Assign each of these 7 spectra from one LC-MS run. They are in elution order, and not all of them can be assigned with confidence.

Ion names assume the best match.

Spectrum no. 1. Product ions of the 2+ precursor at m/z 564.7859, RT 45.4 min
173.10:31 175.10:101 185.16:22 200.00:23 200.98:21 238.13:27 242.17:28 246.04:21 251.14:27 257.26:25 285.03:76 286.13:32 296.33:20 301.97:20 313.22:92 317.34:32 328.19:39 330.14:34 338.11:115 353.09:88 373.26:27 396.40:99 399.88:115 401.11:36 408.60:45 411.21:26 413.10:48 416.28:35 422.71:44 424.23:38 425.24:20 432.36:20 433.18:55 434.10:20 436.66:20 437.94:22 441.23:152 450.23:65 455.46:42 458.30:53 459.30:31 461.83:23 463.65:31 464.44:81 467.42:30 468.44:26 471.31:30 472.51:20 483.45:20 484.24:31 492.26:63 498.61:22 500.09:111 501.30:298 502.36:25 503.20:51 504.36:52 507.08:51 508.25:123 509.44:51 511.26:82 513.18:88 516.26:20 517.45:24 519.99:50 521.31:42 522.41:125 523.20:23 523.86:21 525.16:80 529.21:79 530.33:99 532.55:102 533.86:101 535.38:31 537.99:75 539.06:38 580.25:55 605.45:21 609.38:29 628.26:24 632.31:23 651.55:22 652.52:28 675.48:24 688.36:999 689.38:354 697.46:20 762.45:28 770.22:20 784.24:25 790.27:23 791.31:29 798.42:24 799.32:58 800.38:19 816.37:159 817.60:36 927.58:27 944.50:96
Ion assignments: 175.10 (y1+), 688.36 (y6+), 816.37 (y7+), 944.50 (y9+), 508.25 (y10++), 185.16 (b2+), 242.17 (b3+), 313.22 (b4+), 441.23 (b5+), 799.32 (y7-NH3+), 399.88 (y7-H2O++), 424.23 (b5-NH3+), 521.31 (b6-NH3+), 689.38 (y6+ M+1), 800.38 (y7-NH3+ M+1)
Best hit: LAGAQPEESAR (very high, 98%)
Formula: C46H77N15O18
Calculated monoisotopic mass: 1127.5571 Da
Cleavages seen: 6 of 10
Precursor neutral mass: 1127.557 Da
Order not fixed by the main ion series: P6-A10

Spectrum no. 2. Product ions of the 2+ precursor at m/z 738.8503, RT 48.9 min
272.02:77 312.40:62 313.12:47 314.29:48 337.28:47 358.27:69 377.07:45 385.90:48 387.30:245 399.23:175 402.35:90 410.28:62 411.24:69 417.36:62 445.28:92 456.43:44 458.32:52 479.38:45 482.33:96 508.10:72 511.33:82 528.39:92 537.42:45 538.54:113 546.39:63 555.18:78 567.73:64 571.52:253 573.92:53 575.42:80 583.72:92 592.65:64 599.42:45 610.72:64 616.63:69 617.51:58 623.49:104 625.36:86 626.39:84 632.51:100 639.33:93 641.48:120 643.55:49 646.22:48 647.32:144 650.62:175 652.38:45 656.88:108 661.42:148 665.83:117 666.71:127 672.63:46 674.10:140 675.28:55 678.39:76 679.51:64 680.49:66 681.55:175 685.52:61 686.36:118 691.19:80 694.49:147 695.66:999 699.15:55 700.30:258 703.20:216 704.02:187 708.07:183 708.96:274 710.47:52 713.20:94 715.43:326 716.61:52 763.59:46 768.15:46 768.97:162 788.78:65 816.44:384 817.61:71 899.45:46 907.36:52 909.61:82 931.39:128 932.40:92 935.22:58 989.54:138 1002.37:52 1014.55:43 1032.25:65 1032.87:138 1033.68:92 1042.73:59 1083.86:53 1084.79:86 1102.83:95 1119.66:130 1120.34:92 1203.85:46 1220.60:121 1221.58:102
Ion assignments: 402.35 (y4+), 715.43 (y7+), 816.44 (y8+), 931.39 (y9+), 1119.66 (y11+), 1220.60 (y12+), 358.27 (b4+), 445.28 (b5+), 546.39 (b6+), 661.42 (b7+), 314.29 (y3-NH3+), 1014.55 (y10-H2O+), 528.39 (b6-H2O+), 417.36 (a5+), 716.61 (y7+ M+1), 817.61 (y8+ M+1), 932.40 (y9+ M+1), 1221.58 (y12+ M+1)
Best hit: AGQTSTDTPSEAGVR (very high, 99%)
Formula: C58H97N19O26
Calculated monoisotopic mass: 1475.6852 Da
Cleavages seen: 7 of 14
Precursor neutral mass: 1475.686 Da
Order not fixed by the main ion series: A1-Q3, P9-E11, A12-R15

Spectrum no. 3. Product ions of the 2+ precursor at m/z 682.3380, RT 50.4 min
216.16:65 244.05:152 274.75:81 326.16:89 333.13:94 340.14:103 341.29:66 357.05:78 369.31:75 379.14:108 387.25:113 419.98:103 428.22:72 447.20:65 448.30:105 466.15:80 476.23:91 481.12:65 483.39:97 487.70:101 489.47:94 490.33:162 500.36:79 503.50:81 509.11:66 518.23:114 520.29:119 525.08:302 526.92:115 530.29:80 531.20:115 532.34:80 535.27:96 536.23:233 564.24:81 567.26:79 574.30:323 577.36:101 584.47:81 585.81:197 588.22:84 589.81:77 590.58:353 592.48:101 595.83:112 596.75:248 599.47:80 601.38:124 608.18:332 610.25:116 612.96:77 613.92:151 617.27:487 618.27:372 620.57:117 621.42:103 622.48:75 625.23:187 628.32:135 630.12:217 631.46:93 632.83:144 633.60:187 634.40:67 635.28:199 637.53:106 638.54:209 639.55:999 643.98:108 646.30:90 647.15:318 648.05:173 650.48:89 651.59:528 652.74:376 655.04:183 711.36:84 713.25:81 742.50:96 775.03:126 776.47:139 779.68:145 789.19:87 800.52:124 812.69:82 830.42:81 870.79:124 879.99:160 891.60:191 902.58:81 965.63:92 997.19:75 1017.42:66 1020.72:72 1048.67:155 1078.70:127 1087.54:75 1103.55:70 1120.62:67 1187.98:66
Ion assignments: none
Best hit: unidentified
Precursor neutral mass: 1362.661 Da

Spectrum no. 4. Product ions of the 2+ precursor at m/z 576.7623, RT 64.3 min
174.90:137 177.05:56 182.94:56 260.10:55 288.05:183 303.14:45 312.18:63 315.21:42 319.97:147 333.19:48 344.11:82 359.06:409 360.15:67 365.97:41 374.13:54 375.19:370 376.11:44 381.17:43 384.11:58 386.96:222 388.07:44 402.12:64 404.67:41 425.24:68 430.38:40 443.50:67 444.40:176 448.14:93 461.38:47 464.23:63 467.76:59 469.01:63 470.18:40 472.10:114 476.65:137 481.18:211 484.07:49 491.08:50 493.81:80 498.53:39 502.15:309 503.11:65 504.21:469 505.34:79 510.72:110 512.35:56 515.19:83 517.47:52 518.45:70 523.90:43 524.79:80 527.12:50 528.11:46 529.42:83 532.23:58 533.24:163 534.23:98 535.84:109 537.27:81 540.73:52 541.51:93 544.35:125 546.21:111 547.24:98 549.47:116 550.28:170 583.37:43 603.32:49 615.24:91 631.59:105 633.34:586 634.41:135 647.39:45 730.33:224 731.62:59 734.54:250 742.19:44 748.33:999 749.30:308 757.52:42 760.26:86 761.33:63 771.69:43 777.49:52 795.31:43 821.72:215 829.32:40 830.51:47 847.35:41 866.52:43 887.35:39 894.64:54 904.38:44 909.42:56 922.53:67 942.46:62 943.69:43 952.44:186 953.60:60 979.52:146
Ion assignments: 288.05 (y2+), 375.19 (y3+), 504.21 (y4+), 633.34 (y5+), 748.33 (y6+), 448.14 (y7++), 952.44 (y8+), 476.65 (y8++), 615.24 (y5-H2O+), 730.33 (y6-H2O+), 182.94 (b2-H2O+), 502.15 (b5-H2O+), 760.26 (b7-H2O+), 847.35 (b8-H2O+), 376.11 (y3+ M+1), 503.11 (b5-H2O+ M+1), 505.34 (y4+ M+1), 634.41 (y5+ M+1), 749.30 (y6+ M+1), 953.60 (y8+ M+1)
Best hit: EAGFDEESIR (very high, 99%)
Formula: C48H73N13O20
Calculated monoisotopic mass: 1151.5095 Da
Cleavages seen: 7 of 9
Precursor neutral mass: 1151.510 Da
Order not fixed by the main ion series: E1-A2, I9-R10

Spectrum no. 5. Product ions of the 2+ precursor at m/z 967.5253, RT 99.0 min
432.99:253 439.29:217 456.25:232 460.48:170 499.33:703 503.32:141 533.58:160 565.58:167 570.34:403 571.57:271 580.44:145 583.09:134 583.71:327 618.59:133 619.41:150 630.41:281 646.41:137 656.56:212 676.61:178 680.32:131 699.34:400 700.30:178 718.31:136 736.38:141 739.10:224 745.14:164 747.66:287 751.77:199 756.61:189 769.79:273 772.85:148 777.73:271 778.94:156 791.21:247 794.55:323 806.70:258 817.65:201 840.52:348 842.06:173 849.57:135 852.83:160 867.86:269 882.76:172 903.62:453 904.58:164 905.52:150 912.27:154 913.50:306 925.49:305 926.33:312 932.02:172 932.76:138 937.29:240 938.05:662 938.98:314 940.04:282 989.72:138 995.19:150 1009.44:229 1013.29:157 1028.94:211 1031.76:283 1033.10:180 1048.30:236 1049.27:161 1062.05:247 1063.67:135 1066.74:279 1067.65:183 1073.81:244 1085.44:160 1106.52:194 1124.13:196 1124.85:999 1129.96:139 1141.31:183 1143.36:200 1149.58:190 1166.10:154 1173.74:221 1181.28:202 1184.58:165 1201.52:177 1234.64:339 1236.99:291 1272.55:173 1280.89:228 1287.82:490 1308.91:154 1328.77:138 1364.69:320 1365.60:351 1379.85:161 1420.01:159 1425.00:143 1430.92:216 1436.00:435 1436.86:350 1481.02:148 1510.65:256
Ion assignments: 499.33 (y4+), 570.34 (y5+), 699.34 (y6+), 903.62 (y8+), 1066.74 (y9+), 583.71 (y10++), 1280.89 (y11+), 1481.02 (y13+), 1031.76 (b10+), 1364.69 (b13+), 1436.00 (b14+), 700.30 (y6+ M+1), 904.58 (y8+ M+1), 1067.65 (y9+ M+1), 1436.86 (b14+ M+1)
Best hit: AAVVLISDVYGFEAPNLR (low, 50%)
Precursor neutral mass: 1933.036 Da

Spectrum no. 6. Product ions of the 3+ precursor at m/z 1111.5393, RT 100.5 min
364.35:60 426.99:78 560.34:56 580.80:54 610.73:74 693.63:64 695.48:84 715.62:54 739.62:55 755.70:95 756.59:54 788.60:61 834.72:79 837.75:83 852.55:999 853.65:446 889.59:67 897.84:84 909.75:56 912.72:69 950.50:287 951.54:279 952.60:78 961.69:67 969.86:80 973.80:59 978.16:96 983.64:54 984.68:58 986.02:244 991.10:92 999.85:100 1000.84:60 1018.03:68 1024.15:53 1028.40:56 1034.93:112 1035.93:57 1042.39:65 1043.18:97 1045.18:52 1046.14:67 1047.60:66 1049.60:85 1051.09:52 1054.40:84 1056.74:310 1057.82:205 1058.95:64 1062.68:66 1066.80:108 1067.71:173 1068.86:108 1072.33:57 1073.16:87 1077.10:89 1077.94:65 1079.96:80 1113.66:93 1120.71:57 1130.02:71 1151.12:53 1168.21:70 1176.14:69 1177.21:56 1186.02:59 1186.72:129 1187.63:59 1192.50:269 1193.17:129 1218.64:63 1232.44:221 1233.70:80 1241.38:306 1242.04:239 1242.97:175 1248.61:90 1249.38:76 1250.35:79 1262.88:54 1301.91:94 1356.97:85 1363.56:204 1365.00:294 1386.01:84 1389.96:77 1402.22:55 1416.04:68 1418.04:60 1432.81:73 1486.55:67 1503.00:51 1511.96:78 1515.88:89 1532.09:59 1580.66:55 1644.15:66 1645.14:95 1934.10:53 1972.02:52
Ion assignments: 755.70 (y7+), 852.55 (y8+), 426.99 (y8++), 999.85 (y9+), 1056.74 (y10+), 1515.88 (y15+), 1645.14 (y16+), 1192.50 (y23++), 1248.61 (y24++), 693.63 (b6+), 837.75 (b8+), 950.50 (b9+), 1047.60 (b10+), 788.60 (b15++), 909.75 (b17++), 1046.14 (b20++), 1241.38 (b24++), 834.72 (y8-H2O+), 1232.44 (b24-H2O++), 1365.00 (b27-H2O++), 756.59 (y7+ M+1), 853.65 (y8+ M+1), 1000.84 (y9+ M+1), 1057.82 (y10+ M+1)
Best hit: IDHVDISGLPMANPDLETDGGEGFPPAVEALR (very high, 99%)
Formula: C145H226N38O50S
Calculated monoisotopic mass: 3331.6031 Da
Cleavages seen: 12 of 31
Precursor neutral mass: 3331.596 Da
Order not fixed by the main ion series: I1-I6, S7-G8, M11-D15, T18-G20, G21-E22, P26-R32

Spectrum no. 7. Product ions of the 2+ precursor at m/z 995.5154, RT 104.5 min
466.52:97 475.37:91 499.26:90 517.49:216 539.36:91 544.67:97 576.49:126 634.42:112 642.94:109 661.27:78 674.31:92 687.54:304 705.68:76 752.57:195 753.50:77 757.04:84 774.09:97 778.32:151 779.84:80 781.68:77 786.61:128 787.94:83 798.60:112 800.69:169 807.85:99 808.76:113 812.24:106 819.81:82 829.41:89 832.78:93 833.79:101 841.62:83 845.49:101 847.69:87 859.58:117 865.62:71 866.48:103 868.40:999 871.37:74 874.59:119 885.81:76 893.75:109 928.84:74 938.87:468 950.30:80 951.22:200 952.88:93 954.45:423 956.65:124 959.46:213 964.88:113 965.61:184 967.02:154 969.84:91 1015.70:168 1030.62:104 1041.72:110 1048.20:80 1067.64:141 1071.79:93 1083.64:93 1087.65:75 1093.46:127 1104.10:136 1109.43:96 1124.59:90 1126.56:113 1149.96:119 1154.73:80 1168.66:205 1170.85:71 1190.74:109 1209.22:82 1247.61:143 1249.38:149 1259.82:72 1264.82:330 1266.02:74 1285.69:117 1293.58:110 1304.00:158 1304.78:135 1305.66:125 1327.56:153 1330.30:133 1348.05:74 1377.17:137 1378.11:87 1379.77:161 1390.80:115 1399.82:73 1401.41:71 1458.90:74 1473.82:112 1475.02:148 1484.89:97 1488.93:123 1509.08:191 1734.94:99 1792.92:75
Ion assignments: 517.49 (y4+), 687.54 (y6+), 800.69 (y7+), 1264.82 (y11+), 1509.08 (y13+), 819.81 (y14++), 1734.94 (y15+), 868.40 (y15++), 841.62 (b8+), 1190.74 (b11+), 1473.82 (b14+), 1285.69 (b12-H2O+)
Best hit: AIAPEMLDSDFLGLQTLR (high, 85%)
Formula: C88H144N22O28S
Calculated monoisotopic mass: 1989.0241 Da
Cleavages seen: 8 of 17
Precursor neutral mass: 1989.016 Da
Order not fixed by the main ion series: A1-A3, M6-L7, S9-F11, G13-L14, Q15-R18

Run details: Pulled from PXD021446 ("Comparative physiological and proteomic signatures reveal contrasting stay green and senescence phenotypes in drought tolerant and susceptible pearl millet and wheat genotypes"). Organisms in this study: Triticum aestivum and [Pennisetum] glaucum subsp. monodii. Recorded for this sample: extract: total protein, SDS-PAGE pre-fractionated, in-gel tryptic digest. Peptides were produced with trypsin as the protease. How were the spectra acquired? On LTQ Orbitrap Elite, using CID. Expect fragment mass errors of up to 0.5 m/z.